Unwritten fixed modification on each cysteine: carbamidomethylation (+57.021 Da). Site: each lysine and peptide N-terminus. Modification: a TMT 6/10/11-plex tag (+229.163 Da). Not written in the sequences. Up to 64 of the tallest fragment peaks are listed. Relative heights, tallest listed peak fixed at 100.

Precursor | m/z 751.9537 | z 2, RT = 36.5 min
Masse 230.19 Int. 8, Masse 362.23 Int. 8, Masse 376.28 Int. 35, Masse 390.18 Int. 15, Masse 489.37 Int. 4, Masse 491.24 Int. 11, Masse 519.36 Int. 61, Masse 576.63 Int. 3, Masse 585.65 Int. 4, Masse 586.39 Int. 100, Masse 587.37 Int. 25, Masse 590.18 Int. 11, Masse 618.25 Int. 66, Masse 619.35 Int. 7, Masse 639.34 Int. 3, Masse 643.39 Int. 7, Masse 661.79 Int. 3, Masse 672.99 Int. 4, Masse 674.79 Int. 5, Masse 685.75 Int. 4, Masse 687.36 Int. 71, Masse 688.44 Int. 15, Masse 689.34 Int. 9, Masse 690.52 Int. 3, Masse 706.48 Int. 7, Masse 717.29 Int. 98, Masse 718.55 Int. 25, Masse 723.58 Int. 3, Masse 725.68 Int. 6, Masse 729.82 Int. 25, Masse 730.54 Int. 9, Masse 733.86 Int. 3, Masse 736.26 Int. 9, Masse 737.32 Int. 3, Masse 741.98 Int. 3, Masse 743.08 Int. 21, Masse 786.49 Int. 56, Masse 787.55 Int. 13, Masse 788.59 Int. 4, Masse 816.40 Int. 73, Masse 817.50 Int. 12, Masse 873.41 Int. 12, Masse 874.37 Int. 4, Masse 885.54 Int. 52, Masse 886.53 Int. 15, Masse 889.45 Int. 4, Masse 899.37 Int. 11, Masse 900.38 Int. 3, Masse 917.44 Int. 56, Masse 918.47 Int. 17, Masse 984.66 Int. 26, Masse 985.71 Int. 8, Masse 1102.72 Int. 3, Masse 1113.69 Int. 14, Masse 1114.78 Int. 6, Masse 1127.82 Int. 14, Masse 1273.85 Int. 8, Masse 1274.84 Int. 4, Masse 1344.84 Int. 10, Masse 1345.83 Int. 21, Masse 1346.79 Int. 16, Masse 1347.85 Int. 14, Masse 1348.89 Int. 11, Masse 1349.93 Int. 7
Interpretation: CEVVVTPLK
Match confidence: 0.99
Elemental formula: C62[13C]8H121N13[15N]2O18S; Calculated mass: 1501.8944 Da; Bonds covered: 8 of 8; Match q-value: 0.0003; Protein match: Natural cytotoxicity triggering receptor 3 ligand 1 (NCR3LG1, Q68D85); Measured neutral mass: 1501.893 Da; Residues whose order the peaks leave open: none
Assigned peaks: y1 = 376.28, y2 = 489.37, y3 = 586.39, y4 = 687.36, y5 = 786.49, y6 = 885.54, y7 = 984.66, y8 = 1113.69, b1 = 390.18, b2 = 519.36, b3 = 618.25, b4 = 717.29, b5 = 816.40, b6 = 917.44, b6-H2O = 899.37, a1 = 362.23, a2 = 491.24, a3 = 590.18, a6 = 889.45, p-H2O++ = 743.08, y3 isotope = 587.37, b3 isotope = 619.35, y4 isotope = 688.44, y5 isotope = 787.55, b5 isotope = 817.50, y6 isotope = 886.53, b6-H2O isotope = 900.38, b6 isotope = 918.47, y7 isotope = 985.71, y8 isotope = 1114.78

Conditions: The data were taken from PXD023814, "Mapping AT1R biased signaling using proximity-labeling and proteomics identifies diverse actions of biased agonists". Species sampled: Homo sapiens. Doxycycline-induced AT1R-APEX cells, biotin-phenol/H2O2 labeling, TCA precipitation, streptavidin enrichment, LysC/trypsin on-bead digestion, SL-TMT labeling and pooling, Sep-Pak C18; Orbitrap Fusion / Fusion Lumos LC-MS/MS. Recorded for this sample: material: cells (streptavidin-enriched proximity-labeled proteins); genotype: doxycycline-inducible AT1R-APEX overexpression; extract: biotin-streptavidin enrichment; method: TMT multiplexed labeling, Orbitrap. Proteolytic enzyme: trypsin. Fragmentation | CID. The fragment scans are low resolution (about ±0.5 m/z).